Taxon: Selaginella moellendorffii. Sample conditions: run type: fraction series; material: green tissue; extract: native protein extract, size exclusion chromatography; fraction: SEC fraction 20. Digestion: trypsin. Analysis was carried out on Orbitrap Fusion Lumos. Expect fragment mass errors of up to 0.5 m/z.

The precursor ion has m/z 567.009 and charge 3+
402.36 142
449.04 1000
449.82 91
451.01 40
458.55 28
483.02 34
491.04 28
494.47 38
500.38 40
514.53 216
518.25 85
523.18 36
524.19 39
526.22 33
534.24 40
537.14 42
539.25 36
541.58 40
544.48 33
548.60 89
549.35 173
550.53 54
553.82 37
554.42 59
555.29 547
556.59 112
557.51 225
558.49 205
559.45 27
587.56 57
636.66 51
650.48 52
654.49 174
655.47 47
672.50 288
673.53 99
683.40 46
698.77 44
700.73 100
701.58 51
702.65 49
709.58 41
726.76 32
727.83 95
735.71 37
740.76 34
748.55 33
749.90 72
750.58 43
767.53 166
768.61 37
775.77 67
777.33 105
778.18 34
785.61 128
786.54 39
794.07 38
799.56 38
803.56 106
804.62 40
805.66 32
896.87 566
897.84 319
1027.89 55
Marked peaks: 458.55 y4; 587.56 y5 +E; 700.73 y6 +L; 799.56 y7 +V; 896.87 y8 +P; 449.04 y8++; 1027.89 y9 +M; 514.53 y9++; 672.50 b7; 803.56 b8 +M; 402.36 b8++; 727.83 b14++; 777.33 b15++ +V; 654.49 b7-H2O; 655.47 b7-H2O iso1; 673.53 b7 iso1; 701.58 y6 iso1; 804.62 b8 iso1; 897.84 y8 iso1
Peptide matches:
* ISTVSAIMPVLELVVK	0.99
PTMs: none | Molecular formula: C78H139N17O22S | Calculated monoisotopic mass: 1698.0001 Da | Backbone bonds with an ion: 8 of 15 | Order taken from the database: I1-I7, L13-V14